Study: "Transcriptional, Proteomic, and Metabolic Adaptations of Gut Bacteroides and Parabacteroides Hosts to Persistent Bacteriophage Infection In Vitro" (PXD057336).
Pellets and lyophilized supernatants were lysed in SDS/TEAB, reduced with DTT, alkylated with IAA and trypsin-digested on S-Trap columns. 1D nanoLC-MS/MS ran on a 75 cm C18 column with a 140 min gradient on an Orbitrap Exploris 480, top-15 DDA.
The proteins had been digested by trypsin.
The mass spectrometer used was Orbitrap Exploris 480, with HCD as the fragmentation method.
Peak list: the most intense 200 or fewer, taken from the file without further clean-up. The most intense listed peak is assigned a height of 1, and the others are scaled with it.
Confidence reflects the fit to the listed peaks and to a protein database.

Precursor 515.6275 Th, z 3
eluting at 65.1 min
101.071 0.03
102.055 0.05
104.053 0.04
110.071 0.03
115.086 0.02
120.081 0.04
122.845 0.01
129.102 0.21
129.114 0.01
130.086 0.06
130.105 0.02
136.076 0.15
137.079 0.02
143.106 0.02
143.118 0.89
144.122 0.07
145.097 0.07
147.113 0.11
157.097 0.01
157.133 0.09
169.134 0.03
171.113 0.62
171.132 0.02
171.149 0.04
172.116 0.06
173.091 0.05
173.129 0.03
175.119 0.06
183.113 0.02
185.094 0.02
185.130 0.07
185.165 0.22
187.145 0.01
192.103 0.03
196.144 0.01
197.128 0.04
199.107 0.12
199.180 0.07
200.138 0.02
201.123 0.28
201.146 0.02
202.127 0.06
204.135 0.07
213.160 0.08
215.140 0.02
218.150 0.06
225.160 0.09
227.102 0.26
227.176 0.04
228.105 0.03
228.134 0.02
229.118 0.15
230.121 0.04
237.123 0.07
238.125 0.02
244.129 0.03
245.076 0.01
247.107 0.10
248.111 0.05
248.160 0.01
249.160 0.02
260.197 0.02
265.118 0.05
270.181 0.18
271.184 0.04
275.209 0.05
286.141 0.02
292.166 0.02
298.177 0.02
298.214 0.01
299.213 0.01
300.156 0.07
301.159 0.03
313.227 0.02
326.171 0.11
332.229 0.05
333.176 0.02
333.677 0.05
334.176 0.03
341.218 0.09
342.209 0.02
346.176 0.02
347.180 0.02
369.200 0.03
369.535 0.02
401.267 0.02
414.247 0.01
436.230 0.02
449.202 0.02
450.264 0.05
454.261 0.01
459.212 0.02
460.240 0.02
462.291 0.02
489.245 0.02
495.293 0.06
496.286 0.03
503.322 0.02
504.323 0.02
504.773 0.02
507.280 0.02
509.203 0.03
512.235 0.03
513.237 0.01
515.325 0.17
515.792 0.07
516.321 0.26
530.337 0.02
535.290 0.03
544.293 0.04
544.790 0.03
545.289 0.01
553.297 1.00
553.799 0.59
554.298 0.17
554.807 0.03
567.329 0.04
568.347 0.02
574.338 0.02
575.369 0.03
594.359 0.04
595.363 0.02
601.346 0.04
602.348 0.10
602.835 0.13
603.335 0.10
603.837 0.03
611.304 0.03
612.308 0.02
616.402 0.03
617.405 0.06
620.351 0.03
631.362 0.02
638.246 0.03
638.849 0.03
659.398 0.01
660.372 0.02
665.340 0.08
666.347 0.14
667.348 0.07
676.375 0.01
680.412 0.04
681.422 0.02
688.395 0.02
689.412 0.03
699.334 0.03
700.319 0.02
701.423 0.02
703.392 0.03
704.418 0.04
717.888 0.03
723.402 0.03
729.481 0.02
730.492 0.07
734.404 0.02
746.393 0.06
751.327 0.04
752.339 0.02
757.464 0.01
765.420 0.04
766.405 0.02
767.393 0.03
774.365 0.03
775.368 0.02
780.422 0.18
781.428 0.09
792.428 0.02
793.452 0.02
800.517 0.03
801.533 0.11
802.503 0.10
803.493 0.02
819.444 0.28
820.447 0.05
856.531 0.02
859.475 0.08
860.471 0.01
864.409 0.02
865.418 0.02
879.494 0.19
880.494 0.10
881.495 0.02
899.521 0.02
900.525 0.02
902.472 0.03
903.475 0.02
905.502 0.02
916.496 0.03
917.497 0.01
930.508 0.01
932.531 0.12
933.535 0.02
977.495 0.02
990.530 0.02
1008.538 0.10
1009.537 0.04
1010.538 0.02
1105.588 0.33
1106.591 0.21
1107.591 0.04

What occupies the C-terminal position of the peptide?
The residue is lysine (K).

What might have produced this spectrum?
1. GIVAVPEVGEVYKGK (confidence 99%)

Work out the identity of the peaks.
y_1 147.113, y_2 204.135, y_3 332.229, y_4 495.293, y_5 594.359, y_6 723.402, y_7 780.422, y_8 879.494, y_9 1008.538, y_9²⁺ 504.773, y_10 1105.588, y_10²⁺ 553.297, y_11²⁺ 602.835, b_2 171.113, b_3 270.181, b_4 341.218, y_1-H2O 129.102, y_1-NH3 130.086, y_9-H2O 990.530, y_10-H2O²⁺ 544.293, a_2 143.118, int VG 157.097, int VP-CO 169.134, int IV-CO 185.165, int VP 197.128, int PE-CO 199.107, int IV 213.160, int PE 227.102, int EVG 286.141, int YK 292.166, int VPE 326.171, int GEVY 449.202, int PEVGE 512.235, int PEVGEV 611.304, imm E 102.055, imm Y 136.076, y_1-H2O 13C 130.105, imm Y 13C 137.079, a_2 13C 144.122, b_2 13C 172.116, int PE 13C 228.105, b_3 13C 271.184, int PEVGE 13C 513.237, y_10-H2O²⁺ 13C 544.790, y_10-H2O²⁺ 13C2 545.289, y_10²⁺ 13C 553.799, y_10²⁺ 13C2 554.298, y_5 13C 595.363, y_11²⁺ 13C 603.335, y_11²⁺ 13C2 603.837, int PEVGEV 13C 612.308, y_7 13C 781.428, y_8 13C 880.494, y_8 13C2 881.495, y_9 13C 1009.537, y_9 13C2 1010.538, y_10 13C 1106.591, y_10 13C2 1107.591
Another precursor seems to contribute: DLALLIDKK, 2+, precursor 514.82. Ions: b_2 229.118, y_2 275.209, b_3 300.156, y_5 616.402, y_6 729.481, y_7 800.517